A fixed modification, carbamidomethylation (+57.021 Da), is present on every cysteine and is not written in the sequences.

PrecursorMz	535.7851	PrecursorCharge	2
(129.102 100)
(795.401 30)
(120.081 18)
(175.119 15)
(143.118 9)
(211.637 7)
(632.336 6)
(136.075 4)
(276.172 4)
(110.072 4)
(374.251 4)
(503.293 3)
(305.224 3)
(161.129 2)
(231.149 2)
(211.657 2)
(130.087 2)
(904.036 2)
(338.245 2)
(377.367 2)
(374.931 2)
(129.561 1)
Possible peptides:
#1 FKYEEAKR (confident)
Modified residues: none; Formula: C49H75N13O14; Explained intensity: 37%; Cleavages seen: 5 of 7; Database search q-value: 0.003; Organism: Cupriavidus necator
Peak annotations:
* 795.401 = y6+
* 120.081 = Imm-F
* 175.119 = y1+
* 632.336 = y5+
* 136.075 = Imm-Y
* 276.172 = b2+
* 374.251 = y3+
* 503.293 = y4+

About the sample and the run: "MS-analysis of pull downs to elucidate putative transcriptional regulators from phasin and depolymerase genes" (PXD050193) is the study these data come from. The sample was taken from Cupriavidus necator H16. Sample details: strain: Re2058/pCB113 (derived from H16); material: promoter pull-down eluate from crude protein extract; medium: mineral salts medium with canola oil and urea; treatment: promoter DNA pull-down. Cleaved with trypsin. Mass spectrometer: Q Exactive HF. Fragment peaks have been charge-reduced to 1+ wherever their charge could be determined.